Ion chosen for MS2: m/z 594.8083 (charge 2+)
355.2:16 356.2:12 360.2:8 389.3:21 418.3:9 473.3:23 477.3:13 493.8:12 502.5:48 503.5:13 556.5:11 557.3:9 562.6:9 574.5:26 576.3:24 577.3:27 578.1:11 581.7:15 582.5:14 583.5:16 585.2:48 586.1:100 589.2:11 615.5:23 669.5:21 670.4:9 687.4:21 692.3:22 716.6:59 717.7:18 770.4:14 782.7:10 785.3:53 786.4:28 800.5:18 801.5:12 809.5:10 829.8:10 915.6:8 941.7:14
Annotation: y3 = 389.3; y4 = 502.5; y5 = 615.5; y6 = 716.6; b3 = 360.2; b4 = 473.3; b5 = 574.5; b6 = 687.4; b7 = 800.5; b8 = 915.6; b6-H2O = 669.5; parent-H2O^2 = 586.1; y4+i = 503.5; b6-H2O+i = 670.4; y6+i = 717.7; b7+i = 801.5
Suggested sequence: DDELTIIDVR - near certain
PTMs: none | Formula: C50H85N13O20 | Calculated monoisotopic mass: 1187.6034 Da | Mass error: -1.1 ppm | Precursor neutral mass: 1187.602 Da | Residues whose order the peaks leave open: D1-E3, V9-R10

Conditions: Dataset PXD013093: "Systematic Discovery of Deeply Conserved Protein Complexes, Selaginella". The origin of the sample is Selaginella moellendorffii. Recorded for this sample: run type: fraction series; material: green tissue; extract: native protein extract, size exclusion chromatography; fraction: SEC fraction 05. The digesting enzyme was trypsin. Analysis was carried out on Orbitrap Fusion Lumos. MS2 resolution: low (0.5 m/z tolerance).